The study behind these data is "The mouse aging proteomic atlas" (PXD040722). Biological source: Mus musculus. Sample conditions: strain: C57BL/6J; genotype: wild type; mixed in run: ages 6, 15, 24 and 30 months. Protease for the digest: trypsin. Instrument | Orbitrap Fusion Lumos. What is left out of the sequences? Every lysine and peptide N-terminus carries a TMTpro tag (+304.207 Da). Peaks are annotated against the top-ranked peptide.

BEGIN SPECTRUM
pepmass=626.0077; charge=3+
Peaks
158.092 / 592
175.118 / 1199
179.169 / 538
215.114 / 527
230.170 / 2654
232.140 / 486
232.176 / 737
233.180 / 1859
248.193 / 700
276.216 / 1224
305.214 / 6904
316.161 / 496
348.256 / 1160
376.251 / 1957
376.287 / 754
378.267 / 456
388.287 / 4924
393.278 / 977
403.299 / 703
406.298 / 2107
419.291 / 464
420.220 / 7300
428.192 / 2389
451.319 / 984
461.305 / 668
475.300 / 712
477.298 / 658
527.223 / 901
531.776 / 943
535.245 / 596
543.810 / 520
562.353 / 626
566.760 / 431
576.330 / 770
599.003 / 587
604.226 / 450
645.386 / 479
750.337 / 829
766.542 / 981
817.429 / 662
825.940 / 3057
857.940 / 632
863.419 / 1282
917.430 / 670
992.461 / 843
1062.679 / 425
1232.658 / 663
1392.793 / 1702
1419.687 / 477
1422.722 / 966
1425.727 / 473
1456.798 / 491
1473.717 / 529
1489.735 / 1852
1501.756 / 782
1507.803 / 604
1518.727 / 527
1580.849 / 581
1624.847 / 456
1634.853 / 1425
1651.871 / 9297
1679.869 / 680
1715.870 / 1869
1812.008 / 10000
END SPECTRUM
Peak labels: y4+ at 420.220, cleaved tag at 305.214, b7-CH4SO+ at 1392.793, y8+ at 863.419, y1+ at 175.118, y9+ at 992.461, y7+ at 750.337, y5+ at 535.245, y1-NH3+ at 158.092, y2-NH3+ at 215.114, y3-NH3+ at 316.161, b7+ at 1456.798, y2+ at 232.140, b4-CH4SO+ at 1062.679
Assignment: M[+15.9949]KELSQDSTGR
Probability: 0.99
PTMs: oxidation on M1
Theoretical neutral mass: 1875.0017 Da
Mass error: -0.2 ppm
Cleavages seen: 7 of 10
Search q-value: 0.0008
Protein: Spermine synthase (Sms, P97355)
Location: 97-107
Protein's organism: Mus musculus
Observed mass: 1875.001 Da
Residues whose order the peaks leave open: M1-K2, S5-Q6, S8-T9